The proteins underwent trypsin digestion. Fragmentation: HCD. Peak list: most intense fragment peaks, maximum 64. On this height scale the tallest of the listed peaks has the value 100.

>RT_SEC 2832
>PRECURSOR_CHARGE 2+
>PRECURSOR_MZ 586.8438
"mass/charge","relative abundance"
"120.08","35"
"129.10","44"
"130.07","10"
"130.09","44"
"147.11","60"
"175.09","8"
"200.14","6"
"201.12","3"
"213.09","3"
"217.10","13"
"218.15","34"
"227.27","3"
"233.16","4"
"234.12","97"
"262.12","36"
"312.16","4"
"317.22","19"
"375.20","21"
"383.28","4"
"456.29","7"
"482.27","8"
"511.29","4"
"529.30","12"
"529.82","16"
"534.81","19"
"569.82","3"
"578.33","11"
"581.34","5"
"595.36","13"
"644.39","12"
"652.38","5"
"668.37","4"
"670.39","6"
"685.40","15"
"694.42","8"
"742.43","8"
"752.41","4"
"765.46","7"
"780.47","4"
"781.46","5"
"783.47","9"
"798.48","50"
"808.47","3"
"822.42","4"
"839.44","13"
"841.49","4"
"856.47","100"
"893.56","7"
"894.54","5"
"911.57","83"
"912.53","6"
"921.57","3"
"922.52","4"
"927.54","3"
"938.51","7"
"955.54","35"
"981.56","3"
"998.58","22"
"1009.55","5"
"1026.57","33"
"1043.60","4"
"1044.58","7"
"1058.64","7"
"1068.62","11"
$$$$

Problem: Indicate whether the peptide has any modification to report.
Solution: No, nothing to report.

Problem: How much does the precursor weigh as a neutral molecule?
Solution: The neutral mass is 1171.673 Da, from (m/z − 1.00728) × 2.

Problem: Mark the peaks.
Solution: y1 147.11, y2 218.15, y3 317.22, y5 529.30, y6 685.40, y7 798.48, y8 911.57, y8^2 456.29, y9 1058.64, y9^2 529.82, b2 262.12, b3 375.20, b5 644.39, b7 856.47, b8 955.54, b9 1026.57, y1-H2O 129.10, y1-NH3 130.09, y2-H2O 200.14, y2-NH3 201.12, y5-H2O 511.29, y6-NH3 668.37, y7-H2O 780.47, y7-NH3 781.46, y8-H2O 893.56, y8-NH3 894.54, b7-NH3 839.44, b8-NH3 938.51, b9-NH3 1009.55, a2 234.12, a8 927.54, a9 998.58, prec-NH3^2 578.33, internal PD 213.09, internal PDV 312.16, internal LLR 383.28, internal LRPD 482.27, immonium F 120.08

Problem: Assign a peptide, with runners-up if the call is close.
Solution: NFLLRPDVAK
Conf.: near certain

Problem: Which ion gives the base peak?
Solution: m/z 856.47 is assigned as b7, that is, the first 7 residues (NFLLRPD), charge 1+.

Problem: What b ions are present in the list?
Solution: b2, b3, b5, b7, b8 and b9.

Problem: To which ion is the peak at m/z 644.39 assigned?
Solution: That peak, m/z 644.39, is b5: the first 5 residues (NFLLR), charge 1+.

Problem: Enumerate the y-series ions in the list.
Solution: y1, y2, y3, y5, y6, y7, y8 and y9.